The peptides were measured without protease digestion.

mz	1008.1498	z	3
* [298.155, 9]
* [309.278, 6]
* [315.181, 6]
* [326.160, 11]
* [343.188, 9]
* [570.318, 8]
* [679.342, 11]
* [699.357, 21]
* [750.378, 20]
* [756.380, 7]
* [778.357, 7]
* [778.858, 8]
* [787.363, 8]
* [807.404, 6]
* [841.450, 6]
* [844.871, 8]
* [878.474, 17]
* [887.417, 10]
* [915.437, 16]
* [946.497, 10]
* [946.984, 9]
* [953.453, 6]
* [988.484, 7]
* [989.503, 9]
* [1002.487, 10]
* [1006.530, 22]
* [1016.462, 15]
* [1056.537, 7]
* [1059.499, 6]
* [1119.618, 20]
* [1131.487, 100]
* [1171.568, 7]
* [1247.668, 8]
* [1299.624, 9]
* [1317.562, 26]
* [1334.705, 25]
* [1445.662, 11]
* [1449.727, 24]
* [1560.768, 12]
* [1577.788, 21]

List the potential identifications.
WRQVEGMEDWKQDSQLQKAREDIF, 98%

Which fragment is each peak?
315.181: int(WK), 326.160: b2-NH3, 343.188: b2, 570.318: b4, 679.342: y5, 699.357: b5, 750.378: y6, 756.380: b6, 778.357: b12-H2O²⁺, 778.858: b12-NH3²⁺, 787.363: b12²⁺, 844.871: b13²⁺, 878.474: y7, 887.417: b7, 946.497: y15²⁺, 989.503: y8-NH3, 1002.487: parent-NH3³⁺, 1006.530: y8, 1016.462: b8, 1119.618: y9, 1131.487: b9, 1247.668: y10, 1317.562: b10, 1334.705: y11, 1445.662: b11, 1449.727: y12, 1560.768: y13-NH3, 1577.788: y13

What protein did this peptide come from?
Zinc-alpha-2-glycoprotein (AZGP1, P25311), residues 74 to 97.

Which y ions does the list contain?
y5, y6, y7, y8, y9, y10, y11, y12, y13 and y15.